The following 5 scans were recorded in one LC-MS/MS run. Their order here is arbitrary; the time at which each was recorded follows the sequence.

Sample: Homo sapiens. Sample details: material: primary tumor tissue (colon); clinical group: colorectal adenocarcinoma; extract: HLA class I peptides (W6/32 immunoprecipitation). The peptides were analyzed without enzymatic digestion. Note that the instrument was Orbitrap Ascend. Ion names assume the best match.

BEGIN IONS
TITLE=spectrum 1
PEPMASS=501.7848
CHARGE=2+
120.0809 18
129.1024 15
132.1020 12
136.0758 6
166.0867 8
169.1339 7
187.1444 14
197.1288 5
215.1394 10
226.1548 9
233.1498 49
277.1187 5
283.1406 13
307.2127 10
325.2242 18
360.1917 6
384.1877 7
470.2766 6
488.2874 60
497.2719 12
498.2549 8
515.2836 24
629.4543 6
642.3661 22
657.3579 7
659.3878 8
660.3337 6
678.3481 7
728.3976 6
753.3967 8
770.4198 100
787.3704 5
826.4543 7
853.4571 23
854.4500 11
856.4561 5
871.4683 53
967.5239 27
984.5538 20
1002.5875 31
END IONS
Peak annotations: y1 +L = 132.1020; y2 +T = 233.1498; y5 +PGQ = 515.2836; y6 +Y = 678.3481; b2 +KP = 226.1548; b3 +V = 325.2242; b4 +Y = 488.2874; b6 +PG = 642.3661; b7 +Q = 770.4198; b8 +T = 871.4683; y2-H2O = 215.1394; y5-H2O = 497.2719; y5-NH3 = 498.2549; y6-H2O = 660.3337; y8-H2O = 856.4561; b3-H2O = 307.2127; b4-H2O = 470.2766; b7-NH3 = 753.3967; b8-H2O = 853.4571; b8-NH3 = 854.4500; int(PV-CO) = 169.1339; int(PV) = 197.1288; int(PGQ) = 283.1406; int(PVY) = 360.1917; int(PGQT) = 384.1877; immonium Y = 136.0758
Proposed peptide: KPVYPGQTL
Confidence: very high
Retention time: 49.0 min

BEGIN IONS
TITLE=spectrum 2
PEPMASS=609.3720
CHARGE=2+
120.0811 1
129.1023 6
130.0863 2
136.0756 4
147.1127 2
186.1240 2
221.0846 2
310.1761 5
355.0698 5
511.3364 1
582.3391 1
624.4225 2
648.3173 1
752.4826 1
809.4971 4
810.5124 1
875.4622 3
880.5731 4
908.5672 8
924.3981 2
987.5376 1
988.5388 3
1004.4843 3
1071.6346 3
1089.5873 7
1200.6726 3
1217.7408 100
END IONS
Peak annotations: y1 +K = 147.1127; y2 +Y = 310.1761; b5 = 511.3364; b6 +L = 624.4225; b7 +Q = 752.4826; b8 +G = 809.4971; b9 +V = 908.5672; b10 +Y = 1071.6346; y1-H2O = 129.1023; y1-NH3 = 130.0863; a9 = 880.5731; precursor = 1217.7408; immonium Y = 136.0756
Proposed peptide: RVAAILQGVYK
Confidence: very high
Retention time: 65.3 min

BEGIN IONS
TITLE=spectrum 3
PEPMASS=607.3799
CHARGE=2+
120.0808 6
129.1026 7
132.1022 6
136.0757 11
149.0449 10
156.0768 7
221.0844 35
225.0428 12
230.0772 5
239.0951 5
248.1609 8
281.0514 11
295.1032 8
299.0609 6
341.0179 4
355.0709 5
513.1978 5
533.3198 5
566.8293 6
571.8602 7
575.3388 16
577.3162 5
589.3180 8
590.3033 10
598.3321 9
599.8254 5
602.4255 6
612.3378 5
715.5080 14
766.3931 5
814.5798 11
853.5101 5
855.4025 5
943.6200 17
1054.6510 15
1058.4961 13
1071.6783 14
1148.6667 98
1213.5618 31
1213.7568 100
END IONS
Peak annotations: y2 +TK = 248.1609; y5 +KII = 602.4255; y6 +I = 715.5080; y7 +V = 814.5798; y8 +E = 943.6200; y9 +Q = 1071.6783; y10(2+) +A = 571.8602; b6 = 612.3378; b8 +KI = 853.5101; y1-H2O = 129.1026; y9-NH3 = 1054.6510; precursor = 1213.7568
Proposed peptide: AAQEVIKIITK
Confidence: very high
Retention time: 61.8 min

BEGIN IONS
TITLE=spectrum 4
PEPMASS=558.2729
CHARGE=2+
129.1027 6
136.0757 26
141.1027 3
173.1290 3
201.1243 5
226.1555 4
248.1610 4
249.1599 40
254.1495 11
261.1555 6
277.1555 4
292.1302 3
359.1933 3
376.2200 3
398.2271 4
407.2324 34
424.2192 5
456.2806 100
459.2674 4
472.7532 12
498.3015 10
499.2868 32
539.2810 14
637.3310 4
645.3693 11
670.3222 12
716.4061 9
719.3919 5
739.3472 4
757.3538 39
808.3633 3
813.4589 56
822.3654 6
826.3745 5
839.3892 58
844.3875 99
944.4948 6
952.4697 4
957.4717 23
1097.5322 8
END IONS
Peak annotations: y2 +TK = 248.1610; y3 +Q = 376.2200; y4 +Y = 539.2810; y5 +M = 670.3222; y6 +S = 757.3538; y7 +S = 844.3875; y8 +I = 957.4717; b4 = 359.1933; y1-H2O = 129.1027; y6-H2O = 739.3472; y7-H2O = 826.3745; b3-H2O = 254.1495; immonium Y = 136.0757
Proposed peptide: GTISSMYQTK
Confidence: very high
Likely interfering peptide: YISDNVNKY [z=2] - b2 = 277.1555; y3 = 424.2192; y5 = 637.3310; y7 = 839.3892; y8 = 952.4697
Retention time: 42.7 min

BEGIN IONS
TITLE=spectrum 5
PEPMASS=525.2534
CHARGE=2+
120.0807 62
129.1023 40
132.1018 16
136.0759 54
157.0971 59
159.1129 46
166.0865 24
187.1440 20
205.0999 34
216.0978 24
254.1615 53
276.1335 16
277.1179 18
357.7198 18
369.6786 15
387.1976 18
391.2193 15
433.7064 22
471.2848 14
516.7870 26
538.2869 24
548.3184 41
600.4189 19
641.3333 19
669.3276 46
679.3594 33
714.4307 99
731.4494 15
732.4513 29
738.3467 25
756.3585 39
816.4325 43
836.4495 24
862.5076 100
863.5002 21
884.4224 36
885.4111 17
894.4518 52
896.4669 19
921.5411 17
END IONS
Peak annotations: y1 +F = 166.0865; b2 +RP = 254.1615; b3 +H = 391.2193; b4 +F = 538.2869; b5 +M = 669.3276; b6 +S = 756.3585; b7 +Q = 884.4224; y2-H2O = 276.1335; y2-NH3 = 277.1179; b6-H2O = 738.3467; b6-H2O(2+) = 369.6786; b7-H2O(2+) = 433.7064; a5 = 641.3333; immonium F = 120.0807
Proposed peptide: RPHFMSQF
Confidence: very high
Retention time: 63.5 min